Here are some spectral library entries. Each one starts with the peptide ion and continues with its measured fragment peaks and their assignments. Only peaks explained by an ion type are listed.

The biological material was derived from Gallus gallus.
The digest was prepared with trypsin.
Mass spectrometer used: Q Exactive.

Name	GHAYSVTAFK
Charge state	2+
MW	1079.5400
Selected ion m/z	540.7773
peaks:
110.072(43%) = H immonium
120.081(59%) = F immonium
130.086(27%) = y1-NH3
147.112(36%) = y1
167.093(42%) = a2
195.088(100%) = b2
266.126(31%) = b3
294.180(24%) = y2
365.219(12%) = y3
466.268(14%) = y4
815.431(15%) = y7
886.466(26%) = y8
Reliability: 0.99

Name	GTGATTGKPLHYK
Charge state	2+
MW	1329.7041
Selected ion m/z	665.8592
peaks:
110.072(42%) = H immonium
131.081(21%) = a2
136.076(22%) = Y immonium
141.066(18%) = b2-H2O
147.113(29%) = y1
159.077(24%) = b2
186.125(13%) = GK internal
198.087(60%) = b3-H2O
216.099(26%) = b3
230.113(14%) = TGA internal
301.131(17%) = HY internal
310.176(58%) = y2
348.204(17%) = PLH internal
370.172(16%) = b5-H2O
447.235(32%) = y3
511.274(22%) = b11 2+
522.797(27%) = y9 2+
577.821(14%) = y11-H2O 2+
586.827(32%) = y11 2+
656.852(26%) = precursor-H2O 2+
657.373(100%) = y5
785.466(12%) = y6
842.487(55%) = y7
943.535(59%) = y8
1021.539(21%) = b11
1044.583(56%) = y9
1172.637(19%) = y11
Reliability: 0.99